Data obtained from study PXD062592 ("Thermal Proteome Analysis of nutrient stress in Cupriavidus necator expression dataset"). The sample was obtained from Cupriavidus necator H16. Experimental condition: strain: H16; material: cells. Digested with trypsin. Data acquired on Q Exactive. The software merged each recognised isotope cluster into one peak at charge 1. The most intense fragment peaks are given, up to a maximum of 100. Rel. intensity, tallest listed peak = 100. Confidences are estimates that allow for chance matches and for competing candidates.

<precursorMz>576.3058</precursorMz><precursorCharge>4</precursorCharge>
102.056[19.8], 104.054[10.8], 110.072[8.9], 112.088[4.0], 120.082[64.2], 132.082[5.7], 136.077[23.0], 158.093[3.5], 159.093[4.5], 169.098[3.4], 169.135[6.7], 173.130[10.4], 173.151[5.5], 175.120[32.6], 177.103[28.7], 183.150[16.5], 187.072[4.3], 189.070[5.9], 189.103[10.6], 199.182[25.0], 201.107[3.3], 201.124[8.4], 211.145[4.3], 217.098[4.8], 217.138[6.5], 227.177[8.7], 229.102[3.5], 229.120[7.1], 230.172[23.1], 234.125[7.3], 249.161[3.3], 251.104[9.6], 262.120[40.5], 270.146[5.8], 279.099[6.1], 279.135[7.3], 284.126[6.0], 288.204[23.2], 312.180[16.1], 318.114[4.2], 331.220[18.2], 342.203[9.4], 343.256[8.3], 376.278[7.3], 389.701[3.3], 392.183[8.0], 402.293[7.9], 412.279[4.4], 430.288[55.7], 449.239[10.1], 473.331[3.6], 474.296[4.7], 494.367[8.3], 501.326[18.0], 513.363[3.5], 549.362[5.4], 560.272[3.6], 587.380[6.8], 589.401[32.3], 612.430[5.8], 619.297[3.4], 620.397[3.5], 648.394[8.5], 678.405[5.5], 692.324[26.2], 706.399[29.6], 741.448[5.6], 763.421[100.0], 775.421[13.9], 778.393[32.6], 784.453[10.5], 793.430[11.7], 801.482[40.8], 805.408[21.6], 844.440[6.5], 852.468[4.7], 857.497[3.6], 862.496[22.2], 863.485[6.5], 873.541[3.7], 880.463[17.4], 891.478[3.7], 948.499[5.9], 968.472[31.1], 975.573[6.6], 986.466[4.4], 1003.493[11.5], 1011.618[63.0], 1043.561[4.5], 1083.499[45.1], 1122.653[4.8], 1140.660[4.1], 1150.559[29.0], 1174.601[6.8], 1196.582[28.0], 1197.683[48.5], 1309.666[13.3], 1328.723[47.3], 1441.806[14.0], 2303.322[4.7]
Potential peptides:
- (tmt)-TVFESSIIIDYLDQHHR (99%)
Mass error: -0.7 ppm
Cleavages seen: 14 of 16
Protein match: Glutathione S-transferase (H16_B2514, Q0JY78)
Location: 60-76
Protein's organism: Cupriavidus necator
Precursor neutral mass: 2301.194 Da
Ion assignments: 102.056: imm E, 110.072: imm H, 112.088: imm R-NH3, 120.082: imm F, 136.077: imm Y, 158.093: y1-NH3, 175.120: y1, 230.172: cleaved tag, 312.180: y2, 331.220: b1, 342.203: internal-IID, 392.183: internal-IDY, 402.293: a2, 412.279: b2-H2O, 430.288: b2, 449.239: y3, 549.362: a3, 560.272: y4-NH3, 678.405: a4, 692.324: y5, 706.399: b4, 775.421: b5-H2O, 793.430: b5, 805.408: y6, 852.468: a6, 880.463: b6, 968.472: y7, 1083.499: y8, 1196.582: y9, 1309.666: y10